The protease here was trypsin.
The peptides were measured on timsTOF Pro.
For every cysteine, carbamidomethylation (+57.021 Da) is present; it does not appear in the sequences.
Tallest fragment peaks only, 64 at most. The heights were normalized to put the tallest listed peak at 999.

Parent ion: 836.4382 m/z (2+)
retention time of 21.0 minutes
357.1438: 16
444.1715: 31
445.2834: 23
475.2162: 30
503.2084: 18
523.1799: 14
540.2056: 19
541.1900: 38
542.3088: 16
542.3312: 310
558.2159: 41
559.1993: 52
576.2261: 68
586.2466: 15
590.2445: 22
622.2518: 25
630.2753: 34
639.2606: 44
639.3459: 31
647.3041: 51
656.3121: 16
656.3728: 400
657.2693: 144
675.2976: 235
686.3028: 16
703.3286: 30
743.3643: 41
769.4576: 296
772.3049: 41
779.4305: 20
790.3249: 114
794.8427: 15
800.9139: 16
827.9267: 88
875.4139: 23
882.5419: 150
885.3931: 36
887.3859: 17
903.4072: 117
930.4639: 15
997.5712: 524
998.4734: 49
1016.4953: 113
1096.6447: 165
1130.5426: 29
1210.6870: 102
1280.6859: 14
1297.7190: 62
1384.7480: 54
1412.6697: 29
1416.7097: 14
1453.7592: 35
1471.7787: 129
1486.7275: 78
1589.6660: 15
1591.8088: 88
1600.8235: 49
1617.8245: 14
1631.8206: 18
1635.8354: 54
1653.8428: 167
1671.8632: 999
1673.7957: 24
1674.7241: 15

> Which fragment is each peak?
445.28: y(4); 542.33: y(5); 656.37: y(6); 769.46: y(7); 882.54: y(8); 997.57: y(9); 1096.64: y(10); 1210.69: y(11); 1297.72: y(12); 1384.75: y(13); 1471.78: y(14); 1600.82: y(15); 800.91: y(15)^2+; 576.23: b(6); 675.30: b(7); 790.32: b(8); 903.41: b(9); 1016.50: b(10); 1130.54: b(11); 1412.67: b(14); 639.35: y(6)-NH3; 1280.69: y(12)-NH3; 1453.76: y(14)-H2O; 357.14: b(4)-H2O; 444.17: b(5)-H2O; 558.22: b(6)-H2O; 559.20: b(6)-NH3; 772.30: b(8)-H2O; 885.39: b(9)-H2O; 998.47: b(10)-H2O; 647.30: a(7); 875.41: a(9); 827.93: prec-NH3^2+; 1671.86: prec

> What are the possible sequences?
AESSSNVDIINPNAIK (prob. 0.99)

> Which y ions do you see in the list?
y4, y5, y6, y7, y8, y9, y10, y11, y12, y13, y14 and y15.

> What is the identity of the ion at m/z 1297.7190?
The ion y(12) accounts for m/z 1297.7190: the last 12 residues (SNVDIINPNAIK), charge 1+.

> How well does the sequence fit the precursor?
The mass error is +8.6 ppm, as the calculated m/z is 836.4310.